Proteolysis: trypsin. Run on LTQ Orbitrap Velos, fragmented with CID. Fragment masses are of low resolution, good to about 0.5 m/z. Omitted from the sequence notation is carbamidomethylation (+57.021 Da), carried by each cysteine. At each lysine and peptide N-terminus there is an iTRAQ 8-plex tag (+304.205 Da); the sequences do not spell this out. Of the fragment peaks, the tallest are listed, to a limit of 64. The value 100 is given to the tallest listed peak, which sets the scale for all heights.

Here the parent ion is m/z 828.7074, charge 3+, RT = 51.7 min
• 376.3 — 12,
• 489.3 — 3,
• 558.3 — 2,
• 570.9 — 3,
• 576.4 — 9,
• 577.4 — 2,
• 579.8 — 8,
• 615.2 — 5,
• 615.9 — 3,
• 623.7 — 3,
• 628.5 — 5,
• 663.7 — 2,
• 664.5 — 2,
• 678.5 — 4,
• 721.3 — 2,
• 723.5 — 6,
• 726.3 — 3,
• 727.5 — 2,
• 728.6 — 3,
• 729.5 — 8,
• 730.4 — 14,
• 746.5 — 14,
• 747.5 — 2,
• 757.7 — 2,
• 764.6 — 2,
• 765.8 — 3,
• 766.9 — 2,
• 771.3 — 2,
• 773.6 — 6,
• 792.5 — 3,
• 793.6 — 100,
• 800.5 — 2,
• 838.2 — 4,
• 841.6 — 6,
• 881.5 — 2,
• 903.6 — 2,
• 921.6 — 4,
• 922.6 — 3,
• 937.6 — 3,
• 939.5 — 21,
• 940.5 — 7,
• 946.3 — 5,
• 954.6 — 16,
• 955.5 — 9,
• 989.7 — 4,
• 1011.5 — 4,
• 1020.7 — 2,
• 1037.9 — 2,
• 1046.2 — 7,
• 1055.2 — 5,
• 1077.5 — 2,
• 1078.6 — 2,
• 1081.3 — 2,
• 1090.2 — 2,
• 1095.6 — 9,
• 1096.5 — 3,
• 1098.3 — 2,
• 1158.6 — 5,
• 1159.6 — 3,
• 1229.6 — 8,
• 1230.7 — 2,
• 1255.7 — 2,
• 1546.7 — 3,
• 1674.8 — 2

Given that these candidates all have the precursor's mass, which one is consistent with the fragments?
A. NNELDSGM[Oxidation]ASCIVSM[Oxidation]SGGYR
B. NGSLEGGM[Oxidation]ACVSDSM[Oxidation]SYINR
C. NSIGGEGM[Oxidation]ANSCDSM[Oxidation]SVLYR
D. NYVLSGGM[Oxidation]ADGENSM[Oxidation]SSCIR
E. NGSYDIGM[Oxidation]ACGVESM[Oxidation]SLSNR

Candidate E: NGSYDIGM[Oxidation]ACGVESM[Oxidation]SLSNR.

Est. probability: 99%
Assigned peaks: 939.5 is y8; 954.6 is b6; 376.3 is y3; 955.5 is b6 13C; 1095.6 is y10; 576.4 is y5; 579.8 is b8(2+); 1229.6 is b9; 940.5 is y8 13C; 773.6 is b12(2+); 841.6 is b5; 723.5 is y6; 1158.6 is b8; 628.5 is y11(2+); 1055.2 is b17(2+); 1011.5 is b7; 1159.6 is b8 13C; 1096.5 is y10 13C; 792.5 is y7-18; 489.3 is y4; 726.3 is b4; 937.6 is b6-17; 1255.7 is y11; 1230.7 is b9 13C; 577.4 is y5 13C; 881.5 is b14(2+); 558.3 is y5-18; 764.6 is b12-18(2+); 1078.6 is y10-17; 1674.8 is b13; 1077.5 is y10-18